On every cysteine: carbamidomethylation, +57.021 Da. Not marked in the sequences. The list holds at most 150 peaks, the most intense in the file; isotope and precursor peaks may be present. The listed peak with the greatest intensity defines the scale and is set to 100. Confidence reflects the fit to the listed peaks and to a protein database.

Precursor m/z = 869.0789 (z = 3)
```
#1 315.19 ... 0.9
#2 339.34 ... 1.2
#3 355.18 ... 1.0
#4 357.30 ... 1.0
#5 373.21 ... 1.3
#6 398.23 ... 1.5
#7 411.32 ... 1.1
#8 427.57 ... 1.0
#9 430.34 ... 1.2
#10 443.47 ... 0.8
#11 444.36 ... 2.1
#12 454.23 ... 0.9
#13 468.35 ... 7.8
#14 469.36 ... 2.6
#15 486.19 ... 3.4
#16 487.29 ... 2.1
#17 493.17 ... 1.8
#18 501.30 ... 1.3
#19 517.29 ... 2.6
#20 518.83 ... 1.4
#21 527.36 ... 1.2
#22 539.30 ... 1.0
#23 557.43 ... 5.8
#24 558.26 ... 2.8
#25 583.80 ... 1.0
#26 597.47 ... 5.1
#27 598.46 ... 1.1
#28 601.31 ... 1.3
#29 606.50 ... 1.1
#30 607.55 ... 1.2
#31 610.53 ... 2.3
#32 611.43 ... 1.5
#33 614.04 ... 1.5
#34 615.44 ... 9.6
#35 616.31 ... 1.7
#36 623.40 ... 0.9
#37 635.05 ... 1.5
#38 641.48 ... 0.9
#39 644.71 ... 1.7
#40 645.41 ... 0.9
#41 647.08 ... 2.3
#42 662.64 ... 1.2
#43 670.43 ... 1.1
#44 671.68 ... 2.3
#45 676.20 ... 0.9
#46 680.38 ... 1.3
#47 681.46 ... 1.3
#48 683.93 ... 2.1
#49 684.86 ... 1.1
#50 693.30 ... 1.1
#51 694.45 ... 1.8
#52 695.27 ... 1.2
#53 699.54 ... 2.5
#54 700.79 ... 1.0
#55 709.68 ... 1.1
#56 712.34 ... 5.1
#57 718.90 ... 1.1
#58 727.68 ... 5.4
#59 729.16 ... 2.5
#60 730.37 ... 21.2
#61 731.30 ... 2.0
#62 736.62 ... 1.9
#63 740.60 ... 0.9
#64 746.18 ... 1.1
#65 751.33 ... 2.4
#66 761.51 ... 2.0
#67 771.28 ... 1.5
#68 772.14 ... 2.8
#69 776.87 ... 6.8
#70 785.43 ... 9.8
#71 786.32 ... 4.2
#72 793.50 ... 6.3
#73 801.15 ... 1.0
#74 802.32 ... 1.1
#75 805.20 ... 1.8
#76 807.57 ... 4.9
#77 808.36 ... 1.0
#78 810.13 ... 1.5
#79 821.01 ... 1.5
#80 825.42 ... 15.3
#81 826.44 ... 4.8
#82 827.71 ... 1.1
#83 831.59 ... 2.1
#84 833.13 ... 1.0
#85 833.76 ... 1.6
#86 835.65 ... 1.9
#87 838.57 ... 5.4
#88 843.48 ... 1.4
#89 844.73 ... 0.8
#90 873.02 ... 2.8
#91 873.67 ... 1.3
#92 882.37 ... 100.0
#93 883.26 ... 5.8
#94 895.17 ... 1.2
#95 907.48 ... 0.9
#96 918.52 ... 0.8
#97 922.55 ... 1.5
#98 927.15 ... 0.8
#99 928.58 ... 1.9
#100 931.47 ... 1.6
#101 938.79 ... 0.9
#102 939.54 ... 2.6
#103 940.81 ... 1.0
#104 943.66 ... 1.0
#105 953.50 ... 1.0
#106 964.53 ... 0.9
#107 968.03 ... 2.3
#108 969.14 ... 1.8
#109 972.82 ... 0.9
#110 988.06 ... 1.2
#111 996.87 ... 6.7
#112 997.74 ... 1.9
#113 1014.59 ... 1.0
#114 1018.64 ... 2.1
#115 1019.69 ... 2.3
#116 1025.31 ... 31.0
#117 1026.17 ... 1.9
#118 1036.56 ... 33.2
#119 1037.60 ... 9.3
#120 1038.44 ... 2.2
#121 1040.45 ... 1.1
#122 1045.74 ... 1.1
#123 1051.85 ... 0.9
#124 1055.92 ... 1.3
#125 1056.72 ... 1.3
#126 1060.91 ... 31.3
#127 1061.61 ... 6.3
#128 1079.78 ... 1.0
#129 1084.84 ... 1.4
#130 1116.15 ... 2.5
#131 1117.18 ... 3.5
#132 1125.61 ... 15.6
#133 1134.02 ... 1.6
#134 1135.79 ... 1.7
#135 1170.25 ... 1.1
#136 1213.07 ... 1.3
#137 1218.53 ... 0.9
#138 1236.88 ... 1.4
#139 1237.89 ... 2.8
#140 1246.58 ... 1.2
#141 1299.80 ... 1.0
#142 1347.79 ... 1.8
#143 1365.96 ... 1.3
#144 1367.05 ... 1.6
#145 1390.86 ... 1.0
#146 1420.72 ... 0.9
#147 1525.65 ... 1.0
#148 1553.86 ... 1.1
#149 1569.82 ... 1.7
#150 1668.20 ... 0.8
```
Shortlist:
* (+42.01)-ADKEAGGGDPGSRETVPTSAYSSPAR: almost certain, 99%
Mods: acetylation on the N-terminus
Formula: C107H169N33O43
Theoretical neutral mass: 2604.2052 Da
Precursor mass error: +3.7 ppm
Share of listed intensity explained: 50%
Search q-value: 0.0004
Source protein: Heat shock 70 kDa protein 12A (HSPA12A, A0A3Q1M166)
Protein's organism: Bos taurus
Precursor neutral mass: 2604.215 Da
Order not shown by the fragments: A1-E4, G8-D9, P10-S12, R13-V16, P17-T18, A20-Y21, S22-R26
Matched peaks: {"468.35": "b(4)-H2O", "486.19": "b(4)", "517.29": "y(5)", "557.43": "b(5)", "558.26": "b(5) iso1", "597.47": "b(6)-NH3", "598.46": "b(6)-NH3 iso1", "751.33": "y(7)", "761.51": "y(14)(2+)", "785.43": "b(16)(2+)", "838.57": "y(8)", "873.02": "y(17)-H2O(2+)", "882.37": "y(17)(2+)", "968.03": "y(19)(2+)", "996.87": "y(20)(2+)", "1018.64": "y(10)-H2O", "1019.69": "y(10)-NH3", "1025.31": "y(21)(2+)", "1036.56": "y(10)", "1037.60": "y(10) iso1", "1060.91": "y(22)(2+)", "1116.15": "y(23)-H2O(2+)", "1237.89": "y(25)-H2O(2+)"}

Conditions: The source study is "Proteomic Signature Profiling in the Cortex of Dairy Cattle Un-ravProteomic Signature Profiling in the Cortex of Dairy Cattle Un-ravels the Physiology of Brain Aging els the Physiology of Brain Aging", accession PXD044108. The sample is from Bos taurus. Recorded for this sample: material: brain cortex; health: healthy; treatment: aged (16-24 years). Digestion of the proteins employed trypsin. Recorded with CID fragmentation (instrument: LTQ Orbitrap). The fragment scans are low resolution (about ±0.5 m/z).